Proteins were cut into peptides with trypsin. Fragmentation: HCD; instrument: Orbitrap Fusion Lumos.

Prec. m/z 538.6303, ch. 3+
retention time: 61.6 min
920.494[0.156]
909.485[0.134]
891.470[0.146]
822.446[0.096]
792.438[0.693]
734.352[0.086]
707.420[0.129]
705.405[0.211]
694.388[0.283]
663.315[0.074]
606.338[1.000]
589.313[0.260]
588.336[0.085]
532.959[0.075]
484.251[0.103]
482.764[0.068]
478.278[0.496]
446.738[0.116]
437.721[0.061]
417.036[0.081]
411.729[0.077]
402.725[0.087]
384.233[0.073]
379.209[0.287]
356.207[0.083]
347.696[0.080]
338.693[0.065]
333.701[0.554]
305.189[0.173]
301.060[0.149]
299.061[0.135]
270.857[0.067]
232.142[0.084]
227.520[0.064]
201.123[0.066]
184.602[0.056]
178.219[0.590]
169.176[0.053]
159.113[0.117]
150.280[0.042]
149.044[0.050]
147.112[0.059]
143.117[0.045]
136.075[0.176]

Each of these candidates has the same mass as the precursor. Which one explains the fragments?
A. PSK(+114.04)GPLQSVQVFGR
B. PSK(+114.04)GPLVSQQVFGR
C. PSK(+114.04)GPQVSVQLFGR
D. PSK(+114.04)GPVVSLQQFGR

Chosen: A (PSK(+114.04)GPLQSVQVFGR).

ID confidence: high
Annotated peaks: 232.142 is y2, 338.693 is b6-H2O++, 347.696 is b6++, 379.209 is y3, 402.725 is b7-H2O++, 411.729 is b7++, 478.278 is y4, 484.251 is b4, 532.959 is p-NH3+++, 589.313 is y5-NH3, 606.338 is y5, 694.388 is b6, 705.405 is y6, 792.438 is y7, 822.446 is b7, 891.470 is b8-H2O, 909.485 is b8, 920.494 is y8